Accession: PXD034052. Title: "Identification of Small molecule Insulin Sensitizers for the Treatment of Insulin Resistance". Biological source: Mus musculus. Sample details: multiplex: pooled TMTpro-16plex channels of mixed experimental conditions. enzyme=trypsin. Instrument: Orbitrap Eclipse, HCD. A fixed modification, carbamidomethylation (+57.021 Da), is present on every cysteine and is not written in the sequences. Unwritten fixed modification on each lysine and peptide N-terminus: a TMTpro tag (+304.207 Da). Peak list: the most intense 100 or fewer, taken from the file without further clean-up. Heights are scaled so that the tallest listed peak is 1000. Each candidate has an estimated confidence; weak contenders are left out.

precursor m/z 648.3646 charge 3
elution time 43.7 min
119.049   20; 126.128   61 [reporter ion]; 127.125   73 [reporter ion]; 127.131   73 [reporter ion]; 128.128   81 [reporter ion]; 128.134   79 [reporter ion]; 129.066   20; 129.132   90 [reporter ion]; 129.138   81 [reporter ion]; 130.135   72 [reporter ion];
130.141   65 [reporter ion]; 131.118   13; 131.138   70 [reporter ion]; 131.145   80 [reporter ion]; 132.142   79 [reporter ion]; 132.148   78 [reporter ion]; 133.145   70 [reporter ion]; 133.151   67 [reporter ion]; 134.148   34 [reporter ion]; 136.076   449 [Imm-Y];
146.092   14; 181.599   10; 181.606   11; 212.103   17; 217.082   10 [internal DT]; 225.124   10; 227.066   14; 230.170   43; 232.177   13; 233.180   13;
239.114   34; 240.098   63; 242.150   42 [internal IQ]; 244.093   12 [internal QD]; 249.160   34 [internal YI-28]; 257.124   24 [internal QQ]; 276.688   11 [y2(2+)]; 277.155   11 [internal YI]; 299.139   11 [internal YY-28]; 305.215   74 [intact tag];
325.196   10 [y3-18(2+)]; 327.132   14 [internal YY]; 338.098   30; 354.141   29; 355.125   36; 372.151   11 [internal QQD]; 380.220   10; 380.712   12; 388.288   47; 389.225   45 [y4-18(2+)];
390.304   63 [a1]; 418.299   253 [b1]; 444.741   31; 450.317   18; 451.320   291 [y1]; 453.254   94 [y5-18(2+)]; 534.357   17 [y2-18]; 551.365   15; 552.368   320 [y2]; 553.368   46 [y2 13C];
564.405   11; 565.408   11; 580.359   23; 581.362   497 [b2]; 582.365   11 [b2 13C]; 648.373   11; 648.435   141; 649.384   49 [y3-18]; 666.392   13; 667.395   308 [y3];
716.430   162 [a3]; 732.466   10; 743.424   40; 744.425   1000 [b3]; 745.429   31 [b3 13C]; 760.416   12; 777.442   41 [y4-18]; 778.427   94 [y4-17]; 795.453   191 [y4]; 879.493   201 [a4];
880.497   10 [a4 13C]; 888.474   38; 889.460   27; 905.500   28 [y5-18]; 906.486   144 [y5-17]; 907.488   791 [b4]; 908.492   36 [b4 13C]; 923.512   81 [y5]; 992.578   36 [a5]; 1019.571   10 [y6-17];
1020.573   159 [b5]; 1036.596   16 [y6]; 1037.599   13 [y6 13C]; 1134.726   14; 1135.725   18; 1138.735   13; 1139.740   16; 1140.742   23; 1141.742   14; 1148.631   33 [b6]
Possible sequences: {"LYYYIQQDTK": "very high"}
Theoretical neutral mass: 1942.0697 Da
Intensity explained: 88%
Species: Mus musculus
Observed mass: 1942.072 Da